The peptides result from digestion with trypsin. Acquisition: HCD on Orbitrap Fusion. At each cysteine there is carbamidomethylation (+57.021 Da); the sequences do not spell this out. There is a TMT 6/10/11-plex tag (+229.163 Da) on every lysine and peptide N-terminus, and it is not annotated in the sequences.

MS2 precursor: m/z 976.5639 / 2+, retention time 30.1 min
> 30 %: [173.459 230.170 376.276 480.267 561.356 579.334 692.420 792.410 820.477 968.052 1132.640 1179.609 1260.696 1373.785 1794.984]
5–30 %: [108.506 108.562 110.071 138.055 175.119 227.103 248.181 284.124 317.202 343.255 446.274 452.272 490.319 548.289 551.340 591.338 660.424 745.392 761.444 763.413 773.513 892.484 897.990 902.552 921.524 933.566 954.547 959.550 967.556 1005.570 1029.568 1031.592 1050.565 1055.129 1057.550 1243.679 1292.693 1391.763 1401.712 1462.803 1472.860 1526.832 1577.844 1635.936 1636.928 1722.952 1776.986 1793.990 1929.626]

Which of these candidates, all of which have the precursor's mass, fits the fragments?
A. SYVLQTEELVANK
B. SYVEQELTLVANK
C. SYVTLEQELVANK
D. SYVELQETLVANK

Option: A; peptide: SYVLQTEELVANK. Matching the b and y ions to the spectrum gives 22 for A, 15 for B, 17 for C and 15 for D.

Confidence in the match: 99%
Fragment ions: cleaved tag 230.170, y3 561.356, p-NH3(2+) 968.052, b3 579.334, b5 820.477, y1 376.276, b4 692.420, b2 480.267, b8 1179.609, y10 1373.785, y8 1132.640, y9 1260.696, y2 490.319, y4 660.424, b9 1292.693, p-H2O(2+) 967.556, b1 317.202, b10 1391.763, a3 551.340, y7 1031.592, b6 921.524, y5 773.513, b7 1050.565, y6 902.552, b11 1462.803, y9-NH3 1243.679, y11 1472.860, a2 452.272